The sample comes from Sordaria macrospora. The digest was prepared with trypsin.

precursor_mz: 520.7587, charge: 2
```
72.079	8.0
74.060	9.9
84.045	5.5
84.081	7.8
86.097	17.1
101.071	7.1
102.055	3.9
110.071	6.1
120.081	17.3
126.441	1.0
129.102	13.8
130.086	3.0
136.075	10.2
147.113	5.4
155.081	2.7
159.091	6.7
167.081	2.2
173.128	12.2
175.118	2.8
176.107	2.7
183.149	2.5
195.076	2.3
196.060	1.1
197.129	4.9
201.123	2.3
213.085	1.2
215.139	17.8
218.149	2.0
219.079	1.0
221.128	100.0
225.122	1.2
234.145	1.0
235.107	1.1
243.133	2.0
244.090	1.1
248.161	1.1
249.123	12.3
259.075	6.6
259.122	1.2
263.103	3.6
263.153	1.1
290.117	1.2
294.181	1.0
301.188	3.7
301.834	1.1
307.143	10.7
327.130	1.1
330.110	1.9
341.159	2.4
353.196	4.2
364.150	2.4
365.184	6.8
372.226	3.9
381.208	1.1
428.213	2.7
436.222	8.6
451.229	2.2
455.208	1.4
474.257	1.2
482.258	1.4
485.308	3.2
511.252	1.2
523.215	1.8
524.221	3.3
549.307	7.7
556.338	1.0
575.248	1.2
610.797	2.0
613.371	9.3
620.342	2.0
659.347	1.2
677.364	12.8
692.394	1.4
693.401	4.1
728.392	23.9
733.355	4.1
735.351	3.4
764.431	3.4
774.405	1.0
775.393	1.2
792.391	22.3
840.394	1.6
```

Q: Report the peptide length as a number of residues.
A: Residue count: 10.

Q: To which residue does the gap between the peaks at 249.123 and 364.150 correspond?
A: For a gap of 115.027, the match is aspartate (D), with residue mass 115.027.

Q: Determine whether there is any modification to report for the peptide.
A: Yes, oxidation on M8.

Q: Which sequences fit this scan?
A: TFDGALAM[+15.9949]AK [99%]

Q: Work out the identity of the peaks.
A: 147.113 is y1+; 218.149 is y2+; 365.184 is y3+; 436.222 is y4+; 549.307 is y5+; 620.342 is y6+; 677.364 is y7+; 792.391 is y8+; 249.123 is b2+; 364.150 is b3+; 129.102 is y1-H2O+; 130.086 is y1-NH3+; 201.123 is y2-NH3+; 301.188 is y3-CH4SO+; 372.226 is y4-CH4SO+; 485.308 is y5-CH4SO+; 728.392 is y8-CH4SO+; 74.060 is a1+; 221.128 is a2+; 219.079 is int(AM[+15.9949]); 235.107 is int(FD-CO); 263.103 is int(FD); 290.117 is int(AM[+15.9949]A); 84.081 is imm(K-NH3); 86.097 is imm(L/I); 120.081 is imm(F)